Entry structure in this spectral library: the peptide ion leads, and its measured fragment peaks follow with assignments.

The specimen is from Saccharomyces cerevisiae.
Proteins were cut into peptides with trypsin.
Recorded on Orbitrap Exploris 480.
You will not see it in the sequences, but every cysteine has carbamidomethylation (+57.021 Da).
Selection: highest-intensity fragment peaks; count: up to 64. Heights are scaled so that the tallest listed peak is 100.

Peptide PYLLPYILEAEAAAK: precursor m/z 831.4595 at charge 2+
129.102 2 y1-H2O
136.076 6 immonium Y
147.113 2 y1
199.180 2 int(LL-CO)
211.144 2 int(LP)
218.150 3 y2
227.175 1 int(LL)
233.128 44 a2
249.159 2 int(YL-CO)
261.123 99 b2
272.125 1 int(AEA)
277.155 3 int(YL)
289.188 2 y3
346.213 2 a3
360.223 4 y4
374.207 100 b3
459.296 10 a4
471.259 2 y5-H2O
485.227 2
487.292 15 b4
489.268 4 y5
514.247 1
543.244 2
560.304 8 y6
574.289 2
584.347 2 b5
585.290 1
588.327 2 y11^2
588.818 3
616.335 6 int(PYILE)
645.364 1
656.332 2
687.370 6 int(PYILEA)
689.345 6 y7
698.370 2
703.336 2
729.422 1
758.404 2
788.431 1
789.422 1
802.430 10 y8
816.414 9
819.435 3
842.417 2
860.474 2
883.438 2
887.451 9
915.507 5 y9
930.491 2
948.483 3
958.487 7
1012.480 3
1029.518 3
1030.533 3
1061.565 2 y10-NH3
1078.578 4 y10
1079.579 4 y10 M+1
1175.631 56 y11
1176.633 71 y11 M+1
1288.719 7 y12
1289.714 12
1401.808 4 y13
1402.797 8
1565.877 2
ID confidence: 99%